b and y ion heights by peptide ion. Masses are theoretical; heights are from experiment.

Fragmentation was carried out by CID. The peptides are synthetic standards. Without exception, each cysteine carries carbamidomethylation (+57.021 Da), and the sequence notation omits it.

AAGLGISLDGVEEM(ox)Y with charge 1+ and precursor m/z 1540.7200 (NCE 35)
458.16;0.02 y3,483.29;0.05 b6,570.32;0.03 b7,587.20;0.06 y4,683.41;0.04 b8,686.27;0.03 y5,
743.29;0.20 y6,798.44;0.38 b9,855.46;0.08 b10,858.32;0.28 y7,954.53;0.44 b11,971.40;0.34 y8,
1058.43;0.90 y9,1083.57;0.33 b12,1171.52;0.16 y10,1212.61;0.45 b13,1228.54;0.56 y11,1341.62;0.58 y12,
1359.65;0.62 b14,1398.65;1.00 y13,1469.68;0.04 y14

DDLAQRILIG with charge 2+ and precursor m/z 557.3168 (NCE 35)
189.12;0.06 y2,302.21;0.01 y3,344.15;0.02 b3,406.72;0.01 b7^2+,415.29;0.03 y4,442.29;0.01 y8^2+,
463.26;0.29 b8^2+,519.80;1.00 b9^2+,543.24;0.01 b5,571.39;0.02 y5,699.45;0.05 y6,770.49;0.03 y7,
812.43;0.06 b7,925.51;0.33 b8

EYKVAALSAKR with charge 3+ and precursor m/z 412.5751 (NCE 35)
175.12;0.09 y1,187.63;0.03 y3^2+,231.15;0.35 y4^2+,287.69;0.26 y5^2+,303.21;0.15 y2,323.21;0.17 y6^2+,
358.72;0.58 y7^2+,374.25;0.27 y3,408.26;0.06 y8^2+,431.74;0.02 b8^2+,461.28;1.00 y4,472.31;0.24 y9^2+,
520.28;0.03 b4,531.30;0.05 b10^2+,553.84;0.02 y10^2+,574.37;0.20 y5,645.40;0.29 y6

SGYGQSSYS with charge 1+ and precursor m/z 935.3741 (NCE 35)
308.12;0.04 b3,365.15;0.04 b4,443.18;0.02 y4,493.20;0.33 b5,571.24;0.06 y5,580.24;0.21 b6,
628.26;0.21 y6,667.27;0.25 b7,791.32;0.23 y7,830.33;1.00 b8,848.34;0.04 y8

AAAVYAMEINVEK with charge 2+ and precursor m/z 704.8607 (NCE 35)
214.12;0.07 b3,276.16;0.08 y2,313.19;0.20 b4,375.22;0.11 y3,431.72;0.05 y7^2+,476.25;0.23 b5,
489.27;0.59 y4,547.29;0.34 b6,548.77;0.09 y9^2+,598.30;0.09 y10^2+,602.35;0.26 y5,633.82;0.12 y11^2+,
669.34;0.02 y12^2+,678.33;0.25 b7,731.39;0.36 y6,807.37;0.23 b8,862.43;0.65 y7,920.45;0.55 b9,
933.47;0.67 y8,1034.50;0.13 b10,1096.53;1.00 y9,1133.57;0.22 b11,1195.60;0.09 y10,1262.61;0.16 b12,
1266.64;0.03 y11

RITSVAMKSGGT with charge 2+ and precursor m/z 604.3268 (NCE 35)
270.19;0.02 b2,321.14;0.02 y4,371.24;0.04 b3,444.26;0.04 b8^2+,449.24;0.25 y5,458.27;0.05 b4,
469.73;0.16 y10^2+,487.78;0.46 b9^2+,516.29;0.20 b10^2+,526.28;0.03 y11^2+,544.80;0.27 b11^2+,557.34;0.37 b5,
580.28;0.17 y6,628.38;0.48 b6,651.31;0.09 y7,750.38;0.14 y8,759.42;1.00 b7,837.41;0.09 y9,
887.51;0.61 b8,938.46;0.03 y10,974.55;0.02 b9,1051.55;0.04 y11,1088.59;0.02 b11

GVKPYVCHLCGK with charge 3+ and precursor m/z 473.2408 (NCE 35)
157.10;0.02 b2,204.13;0.03 y2,307.66;0.04 y5^2+,364.16;0.07 y3,387.67;0.06 y6^2+,437.21;0.04 y7^2+,
477.25;0.02 y4,518.74;0.04 y8^2+,527.78;0.04 b9^2+,545.31;0.05 b5,567.27;1.00 y9^2+,607.79;0.03 b10^2+,
614.31;0.13 y5,631.31;0.51 y10^2+,636.30;0.05 b11^2+,644.38;0.07 b6,774.34;0.07 y6,804.41;0.03 b7,
873.41;0.05 y7